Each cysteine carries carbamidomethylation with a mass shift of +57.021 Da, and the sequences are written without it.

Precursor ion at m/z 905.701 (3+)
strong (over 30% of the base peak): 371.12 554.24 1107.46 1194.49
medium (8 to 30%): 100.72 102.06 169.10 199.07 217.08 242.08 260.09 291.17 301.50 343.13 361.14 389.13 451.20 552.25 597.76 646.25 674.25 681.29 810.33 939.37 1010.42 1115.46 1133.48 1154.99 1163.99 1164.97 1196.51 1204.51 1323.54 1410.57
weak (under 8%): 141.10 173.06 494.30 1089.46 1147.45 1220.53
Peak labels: 291.17 [y3 +SGK] | 451.20 [y4 +C] | 552.25 [y5 +T] | 681.29 [y6 +E] | 810.33 [y7 +E] | 939.37 [y8 +E] | 1010.42 [y9 +A] | 1107.46 [y10 +P] | 554.24 [y10(2+)] | 1194.49 [y11 +S] | 597.76 [y11(2+)] | 1323.54 [y12 +E] | 1410.57 [y13 +S] | 1115.46 [y22(2+)] | 1163.99 [y23(2+) +P] | 173.06 [b2 +GD] | 260.09 [b3 +S] | 389.13 [b4 +E] | 674.25 [b7 +PGM] | 1147.45 [b12] | 1089.46 [y10-H2O] | 1154.99 [y23-H2O(2+)] | 242.08 [b3-H2O] | 371.12 [b4-H2O] | 361.14 [a4] | 646.25 [a7] | 141.10 [int PA-CO] | 169.10 [int PA] | 199.07 [int SE-H2O] | 217.08 [int SE] | 102.06 [Imm-E]
Top candidate: GDSEPGMGTSDLGTSESPAEEETCSGK, high
Elemental formula: C105H167N29O51S2; Precursor neutral mass: 2714.081 Da; Order not shown by the fragments: G1-D2, G6-M7, G8-L12, G13-T14, S25-K27

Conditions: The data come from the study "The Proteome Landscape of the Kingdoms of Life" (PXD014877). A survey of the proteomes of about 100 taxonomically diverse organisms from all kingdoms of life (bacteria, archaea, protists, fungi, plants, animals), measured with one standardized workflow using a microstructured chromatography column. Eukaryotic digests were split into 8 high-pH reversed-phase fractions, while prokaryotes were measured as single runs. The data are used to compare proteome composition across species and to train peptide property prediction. Conditions of this sample: organism: Gallus gallus; fraction: high-pH fraction 7. The digesting enzyme was trypsin. Instrument = Q Exactive; fragmentation = HCD.